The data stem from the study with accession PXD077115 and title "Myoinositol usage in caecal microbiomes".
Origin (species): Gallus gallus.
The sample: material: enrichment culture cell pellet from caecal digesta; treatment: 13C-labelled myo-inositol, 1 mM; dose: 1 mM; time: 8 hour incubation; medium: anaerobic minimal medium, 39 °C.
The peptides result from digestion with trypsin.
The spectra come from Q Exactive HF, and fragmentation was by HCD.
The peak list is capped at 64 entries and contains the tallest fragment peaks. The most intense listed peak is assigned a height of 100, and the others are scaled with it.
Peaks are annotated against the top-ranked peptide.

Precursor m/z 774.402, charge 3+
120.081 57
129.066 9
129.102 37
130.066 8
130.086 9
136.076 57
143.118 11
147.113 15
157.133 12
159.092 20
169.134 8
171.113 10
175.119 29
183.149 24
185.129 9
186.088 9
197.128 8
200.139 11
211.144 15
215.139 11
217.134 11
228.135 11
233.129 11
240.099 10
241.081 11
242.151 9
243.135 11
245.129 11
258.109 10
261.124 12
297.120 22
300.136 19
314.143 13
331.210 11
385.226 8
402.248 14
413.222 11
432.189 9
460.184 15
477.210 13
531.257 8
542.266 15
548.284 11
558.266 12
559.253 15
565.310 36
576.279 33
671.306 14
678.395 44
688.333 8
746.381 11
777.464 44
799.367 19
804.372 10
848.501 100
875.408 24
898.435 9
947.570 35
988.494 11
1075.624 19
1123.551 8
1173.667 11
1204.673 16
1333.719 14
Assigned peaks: {"129.07": "AG internal", "136.08": "imm(Y)", "143.12": "VA-CO internal", "157.13": "AI-CO internal", "169.13": "VP-CO internal", "171.11": "VA internal", "175.12": "y1", "185.13": "AI internal", "186.09": "b2", "197.13": "VP internal", "200.14": "QV-CO internal", "215.14": "IE-CO internal", "228.14": "QV internal", "240.10": "EQ-H2O internal", "243.14": "IE internal", "258.11": "EQ internal", "297.12": "b3-NH3", "300.14": "PMA internal", "314.14": "b3", "331.21": "y3", "402.25": "y4", "413.22": "PMAI internal", "460.18": "b4-NH3", "477.21": "b4", "542.27": "PMAIE internal", "548.28": "y5-NH3", "558.27": "b5-H2O", "559.25": "b5-NH3", "565.31": "y5", "576.28": "b5", "671.31": "PMAIEE internal", "678.40": "y6", "777.46": "y7", "804.37": "b7", "848.50": "y8", "875.41": "b8", "947.57": "y9", "988.49": "b9", "1075.62": "y10", "1204.67": "y11", "1333.72": "y12"}
Best hit: QGQYVPMAIEEQVAVIYAGVR
Confidence: 0.99
Share of listed intensity explained: 70%; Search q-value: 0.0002